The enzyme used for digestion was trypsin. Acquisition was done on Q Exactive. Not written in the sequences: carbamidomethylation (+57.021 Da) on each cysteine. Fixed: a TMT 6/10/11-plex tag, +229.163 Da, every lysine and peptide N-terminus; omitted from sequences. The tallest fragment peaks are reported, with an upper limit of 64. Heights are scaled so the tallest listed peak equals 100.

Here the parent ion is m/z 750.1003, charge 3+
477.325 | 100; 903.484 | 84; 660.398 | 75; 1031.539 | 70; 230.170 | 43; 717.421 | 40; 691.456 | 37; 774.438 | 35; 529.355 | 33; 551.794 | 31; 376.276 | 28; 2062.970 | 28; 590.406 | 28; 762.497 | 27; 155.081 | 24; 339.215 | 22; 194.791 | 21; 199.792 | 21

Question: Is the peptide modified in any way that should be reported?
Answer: The answer is no.

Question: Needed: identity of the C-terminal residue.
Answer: Residue: lysine (K).

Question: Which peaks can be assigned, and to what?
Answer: [(477.325, "y2+"), (903.484, "b7+"), (660.398, "b4+"), (1031.539, "b8+"), (230.170, "tag ion"), (717.421, "b5+"), (691.456, "y4+"), (774.438, "b6+"), (529.355, "b3+"), (376.276, "y1+"), (590.406, "y3+"), (762.497, "y5+")]

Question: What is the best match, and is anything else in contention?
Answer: {"ISVMGGEQAATVLATITK": 0.99}

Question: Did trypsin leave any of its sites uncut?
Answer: Missed cleavages: none.

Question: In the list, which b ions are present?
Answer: b3, b4, b5, b6, b7 and b8.

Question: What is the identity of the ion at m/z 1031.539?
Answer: The signal at m/z 1031.539 corresponds to b8+, namely the first 8 residues (ISVMGGEQ), charge 1+.

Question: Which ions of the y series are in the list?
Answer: y1, y2, y3, y4 and y5.